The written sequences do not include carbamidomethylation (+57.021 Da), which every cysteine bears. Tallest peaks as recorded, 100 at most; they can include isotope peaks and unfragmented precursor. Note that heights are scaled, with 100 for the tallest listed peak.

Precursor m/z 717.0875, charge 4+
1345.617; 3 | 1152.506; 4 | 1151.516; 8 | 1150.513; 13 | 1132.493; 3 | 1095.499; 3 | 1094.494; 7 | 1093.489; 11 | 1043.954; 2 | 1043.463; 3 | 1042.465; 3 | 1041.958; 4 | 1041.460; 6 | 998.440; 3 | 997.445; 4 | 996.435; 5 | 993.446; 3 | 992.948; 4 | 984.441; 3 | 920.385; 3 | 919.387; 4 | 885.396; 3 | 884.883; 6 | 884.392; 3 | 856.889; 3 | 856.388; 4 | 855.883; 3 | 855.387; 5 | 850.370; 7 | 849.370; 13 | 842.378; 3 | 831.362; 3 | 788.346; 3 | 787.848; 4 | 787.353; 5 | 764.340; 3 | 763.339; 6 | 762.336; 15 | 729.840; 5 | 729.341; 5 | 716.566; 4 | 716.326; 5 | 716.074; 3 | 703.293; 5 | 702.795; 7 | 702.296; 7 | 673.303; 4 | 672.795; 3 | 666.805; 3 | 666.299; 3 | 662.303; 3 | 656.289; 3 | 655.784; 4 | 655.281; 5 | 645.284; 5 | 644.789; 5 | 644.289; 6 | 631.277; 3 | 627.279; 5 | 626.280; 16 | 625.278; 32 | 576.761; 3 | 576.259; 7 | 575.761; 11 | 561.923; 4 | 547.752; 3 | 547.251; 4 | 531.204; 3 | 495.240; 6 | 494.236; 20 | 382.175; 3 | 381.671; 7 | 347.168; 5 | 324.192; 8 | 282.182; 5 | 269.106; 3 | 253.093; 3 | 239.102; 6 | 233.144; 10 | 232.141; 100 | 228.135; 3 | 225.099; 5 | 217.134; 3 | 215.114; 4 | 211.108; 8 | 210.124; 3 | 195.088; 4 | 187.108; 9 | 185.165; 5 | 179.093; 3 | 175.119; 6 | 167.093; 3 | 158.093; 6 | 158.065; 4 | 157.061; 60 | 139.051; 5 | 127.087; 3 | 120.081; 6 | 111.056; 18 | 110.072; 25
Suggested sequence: [+42.0106]-VLCVQIAGLCHDLGHGPFSHMFDGR
Conf.: probable, 90%
Formula: C125H189N37O35S3
Theoretical neutral mass: 2864.3309 Da
Precursor error: -3.5 ppm
Matched intensity: 61%
Cleavages seen: 14 of 24
Order not shown by the fragments: V1-C10, H11-D12
Ions assigned: imm(H) 110.072, imm(F) 120.081, y1-NH3 158.093, int(GH-CO) 167.093, y1 175.119, int(GH) 195.088, y2-NH3 215.114, int(SH) 225.099, int(VQ) 228.135, y2 232.141, y2 isotope 233.144, int(HD) 253.093, int(HM) 269.106, y3 347.168, y6²⁺ 381.671, y6²⁺ isotope 382.175, y4 494.236, y4 isotope 495.240, int(HMFD) 531.204, y9²⁺ 547.251, y9²⁺ isotope 547.752, y10²⁺ 575.761, y10²⁺ isotope 576.259, y10²⁺ 2nd isotope 576.761, y5 625.278, y5 isotope 626.280, y5 2nd isotope 627.279, y11²⁺ 644.289, y11²⁺ isotope 644.789, y12²⁺ 672.795, y13²⁺ 729.341, y13²⁺ isotope 729.840, y6 762.336, y6 isotope 763.339, y6 2nd isotope 764.340, y7-H2O 831.362, y7 849.370, y7 isotope 850.370, y15²⁺ 855.387, y15²⁺ isotope 855.883, y15²⁺ 2nd isotope 856.388, y15²⁺ 3rd isotope 856.889, y8 996.435, y8 isotope 997.445, y9 1093.489, y9 isotope 1094.494, y9 2nd isotope 1095.499, y10-H2O 1132.493, y10 1150.513, y10 isotope 1151.516

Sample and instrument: Sample source (organism): Homo sapiens. Peptide fragmentation: HCD.